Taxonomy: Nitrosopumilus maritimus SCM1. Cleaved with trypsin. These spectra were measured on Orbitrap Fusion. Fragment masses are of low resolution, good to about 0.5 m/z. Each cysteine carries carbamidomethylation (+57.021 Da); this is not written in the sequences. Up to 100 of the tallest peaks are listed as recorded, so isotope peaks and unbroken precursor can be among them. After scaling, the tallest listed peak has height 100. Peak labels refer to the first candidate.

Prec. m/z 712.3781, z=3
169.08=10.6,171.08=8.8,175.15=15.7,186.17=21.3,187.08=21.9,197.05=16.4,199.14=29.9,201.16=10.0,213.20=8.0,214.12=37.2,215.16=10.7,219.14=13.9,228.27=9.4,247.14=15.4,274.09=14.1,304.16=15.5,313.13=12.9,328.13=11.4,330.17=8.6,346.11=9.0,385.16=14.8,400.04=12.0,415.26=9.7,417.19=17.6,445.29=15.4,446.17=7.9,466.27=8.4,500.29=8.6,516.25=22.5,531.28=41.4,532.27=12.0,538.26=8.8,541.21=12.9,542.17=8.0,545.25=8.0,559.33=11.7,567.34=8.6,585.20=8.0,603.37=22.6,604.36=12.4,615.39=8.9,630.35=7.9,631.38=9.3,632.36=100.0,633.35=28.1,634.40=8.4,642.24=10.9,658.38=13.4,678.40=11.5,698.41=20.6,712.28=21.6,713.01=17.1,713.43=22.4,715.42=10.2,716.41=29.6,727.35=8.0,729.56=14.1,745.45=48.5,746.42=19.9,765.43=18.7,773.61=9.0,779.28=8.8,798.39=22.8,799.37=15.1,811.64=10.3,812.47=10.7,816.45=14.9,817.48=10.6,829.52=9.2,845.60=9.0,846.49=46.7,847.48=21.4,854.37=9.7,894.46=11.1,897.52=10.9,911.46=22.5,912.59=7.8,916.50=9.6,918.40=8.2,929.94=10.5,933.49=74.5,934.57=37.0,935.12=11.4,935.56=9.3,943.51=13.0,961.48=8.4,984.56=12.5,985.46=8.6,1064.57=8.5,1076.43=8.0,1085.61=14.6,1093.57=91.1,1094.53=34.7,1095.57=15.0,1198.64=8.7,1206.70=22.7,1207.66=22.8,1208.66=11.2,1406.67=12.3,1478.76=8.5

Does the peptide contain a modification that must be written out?
No modification to report.

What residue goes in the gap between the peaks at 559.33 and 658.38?
With a residue mass of 99.07, valine (V) matches the gap of 99.05.

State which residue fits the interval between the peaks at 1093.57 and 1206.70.
The peaks are 113.13 apart, matching leucine or isoleucine (L/I) with residue mass 113.08.

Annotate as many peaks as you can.
175.15 y1, 304.16 y2, 417.19 y3, 531.28 y4, 632.36 y5, 745.45 y6, 846.49 y7, 933.49 y8, 1093.57 y9, 1206.70 y10, 1406.67 y12, 961.48 y17++, 214.12 b2, 559.33 b5, 658.38 b6, 729.56 b7, 816.45 b8, 727.35 y6-H2O, 1076.43 y9-NH3, 798.39 b8-H2O, 186.17 a2, 630.35 a6, 916.50 b17++ or y8-NH3, 532.27 y4 M+1, 633.35 y5 M+1, 746.42 y6 M+1, 847.48 y7 M+1, 934.57 y8 M+1, 1094.53 y9 M+1

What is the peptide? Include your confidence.
VNPTFVASILCSTITNLER, probability 0.99

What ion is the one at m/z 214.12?
The peak at m/z 214.12 is b2: the first 2 residues (VN), charge 1+.

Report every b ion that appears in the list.
b2, b5, b6, b7 and b8.

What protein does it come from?
Glutamyl-tRNA(Gln) amidotransferase subunit E (gatE, A9A138), residues 496 to 514.